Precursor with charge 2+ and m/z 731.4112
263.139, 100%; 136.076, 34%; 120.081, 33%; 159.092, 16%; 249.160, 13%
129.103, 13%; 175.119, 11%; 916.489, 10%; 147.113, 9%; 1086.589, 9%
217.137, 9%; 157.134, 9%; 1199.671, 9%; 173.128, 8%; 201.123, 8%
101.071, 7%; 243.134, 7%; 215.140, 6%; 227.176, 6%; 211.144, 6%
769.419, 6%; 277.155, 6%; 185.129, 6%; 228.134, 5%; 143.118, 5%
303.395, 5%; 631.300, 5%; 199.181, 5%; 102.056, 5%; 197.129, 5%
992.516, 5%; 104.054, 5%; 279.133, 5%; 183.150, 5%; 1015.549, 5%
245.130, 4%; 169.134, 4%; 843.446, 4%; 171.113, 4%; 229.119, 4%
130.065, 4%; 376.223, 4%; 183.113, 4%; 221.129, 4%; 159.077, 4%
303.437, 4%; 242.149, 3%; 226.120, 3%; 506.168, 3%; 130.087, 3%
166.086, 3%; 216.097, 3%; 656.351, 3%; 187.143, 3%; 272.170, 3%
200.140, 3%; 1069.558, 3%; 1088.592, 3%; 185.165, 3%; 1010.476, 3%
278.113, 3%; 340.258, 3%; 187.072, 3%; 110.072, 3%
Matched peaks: y1 at 166.086, y2 at 263.139, y3 at 376.223, b7 at 769.419, b8 at 916.489, b9 at 1015.549, b10 at 1086.589, b11 at 1199.671, y2-H2O at 245.130, b10-NH3 at 1069.558, imm Q at 101.071, imm E at 102.056, imm F at 120.081
Candidate: KLQVNGEFVALPF
Match probability: 0.99
Mass error: +3.5 ppm | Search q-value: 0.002 | From protein: Mucin-2 (Fcgbp, E9Q9C6) | Protein positions: 1730-1742 | Precursor neutral mass: 1460.808 Da | Order not shown by the fragments: K1-E7

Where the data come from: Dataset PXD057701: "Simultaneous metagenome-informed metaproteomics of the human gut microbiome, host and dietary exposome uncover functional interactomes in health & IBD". Organisms in this study: Homo sapiens and Mus musculus. Digested with trypsin. The fragments were produced by HCD.